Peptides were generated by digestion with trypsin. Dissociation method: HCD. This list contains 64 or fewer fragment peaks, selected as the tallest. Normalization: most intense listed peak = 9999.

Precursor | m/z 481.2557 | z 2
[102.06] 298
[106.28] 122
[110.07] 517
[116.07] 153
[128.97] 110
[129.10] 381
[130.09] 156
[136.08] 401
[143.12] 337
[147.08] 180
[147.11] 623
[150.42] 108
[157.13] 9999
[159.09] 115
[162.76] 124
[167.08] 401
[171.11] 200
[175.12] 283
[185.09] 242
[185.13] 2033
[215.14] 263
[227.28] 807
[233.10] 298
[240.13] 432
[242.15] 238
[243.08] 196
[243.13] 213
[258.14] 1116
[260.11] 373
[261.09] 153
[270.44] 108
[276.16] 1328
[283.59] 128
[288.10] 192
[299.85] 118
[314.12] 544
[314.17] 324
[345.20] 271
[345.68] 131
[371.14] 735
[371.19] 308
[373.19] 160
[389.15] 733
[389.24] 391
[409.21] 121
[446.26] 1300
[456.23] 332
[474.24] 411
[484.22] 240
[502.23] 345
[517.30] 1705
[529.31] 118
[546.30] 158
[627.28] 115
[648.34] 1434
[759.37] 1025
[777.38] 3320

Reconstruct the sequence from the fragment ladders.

A neutral mass of 960.497 Da follows from the precursor at m/z 481.2557 with charge 2+.

y series | from C-terminus | start H2O + H+ (19.018):
y1 147.11: +128.09 = K
y2 276.16: +129.05 = E
y3 389.24: +113.08 = L/I
y4 446.26: +57.02 = G
y5 517.30: +71.04 = A
y6 648.34: +131.04 = M
y7 777.38: +129.04 = E
Subtracting the last y ion from MH+: 184.12 = a gap that fits A + L/I (order open)

b series, reading in from the N-terminus, initial value a proton (1.007):
b2 185.13: +184.12 = a gap that fits A + L/I (order open)
b3 314.17: +129.04 = E

So far the sequence reads <gap 184.12>EMAGLEK, with masses in place of the unread parts. L = Leu or Ile.

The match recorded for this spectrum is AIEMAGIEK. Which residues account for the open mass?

The gap of 184.12 is AI, calculated 184.121.
Whole peptide: calculated 960.495 Da, measured 960.497.

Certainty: 99%
Ion assignments: 102.06 (E immonium); 129.10 (y1-H2O); 130.09 (y1-NH3); 143.12 (internal-GI-CO); 147.11 (y1); 157.13 (a2); 171.11 (internal-GI); 185.13 (b2); 215.14 (internal-IE-CO); 233.10 (internal-EM-CO); 242.15 (internal-AGI); 243.08 (internal-EM-H2O); 243.13 (internal-IE); 258.14 (y2-H2O); 260.11 (internal-MAG); 261.09 (internal-EM); 276.16 (y2); 314.17 (b3); 371.19 (internal-AGIE); 373.19 (internal-MAGI); 389.15 (internal-EMAG); 389.24 (y3); 446.26 (y4); 517.30 (y5); 648.34 (y6); 759.37 (y7-H2O); 777.38 (y7)